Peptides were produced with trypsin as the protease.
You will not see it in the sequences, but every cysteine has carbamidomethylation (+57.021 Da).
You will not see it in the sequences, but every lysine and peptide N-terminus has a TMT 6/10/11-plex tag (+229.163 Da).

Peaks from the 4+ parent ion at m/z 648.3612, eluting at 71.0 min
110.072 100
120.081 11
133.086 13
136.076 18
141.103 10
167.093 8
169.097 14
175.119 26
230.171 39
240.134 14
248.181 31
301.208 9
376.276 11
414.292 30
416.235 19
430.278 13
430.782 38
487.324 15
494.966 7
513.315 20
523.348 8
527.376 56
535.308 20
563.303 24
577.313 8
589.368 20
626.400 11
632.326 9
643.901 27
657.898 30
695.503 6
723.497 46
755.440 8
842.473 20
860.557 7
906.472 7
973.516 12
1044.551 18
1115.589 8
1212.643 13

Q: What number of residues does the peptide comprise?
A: The peptide is 22 residues long.

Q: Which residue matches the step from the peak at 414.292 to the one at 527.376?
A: A residue mass of 113.084, that of leucine or isoleucine (L/I), matches the observed gap of 113.084.

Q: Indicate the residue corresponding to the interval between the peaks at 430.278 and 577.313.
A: Between the peaks lies a gap of 147.035, matching methionine (M) with oxidation, for which the residue mass is 147.035.

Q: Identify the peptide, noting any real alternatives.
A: AIIPVHLFGHPAAMSEIM(ox)AIAR, very high, 99%

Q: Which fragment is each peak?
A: {"y1 +R": 175.119, "y4 +AIA": 430.278, "y5 +M(ox)": 577.313, "y8 +SEI": 906.472, "b1 +A": 301.208, "b2 +I": 414.292, "b3 +I": 527.376, "b5 +PV": 723.497, "b6 +H": 860.557, "b6^2": 430.782, "b7^2 +L": 487.324, "b9^2 +FG": 589.368, "b10^2 +H": 657.898, "b12^3 +PA": 494.966, "y5-CH4SO": 513.315, "y6-CH4SO": 626.400, "y7-CH4SO": 755.440, "y8-CH4SO": 842.473, "y9-CH4SO": 973.516, "y10-CH4SO": 1044.551, "y11-CH4SO": 1115.589, "y12-CH4SO": 1212.643, "a5": 695.503, "int(PA-CO)": 141.103, "int(PA)": 169.097, "int(PAA)": 240.134, "H immonium": 110.072, "F immonium": 120.081, "tag ion": 230.171}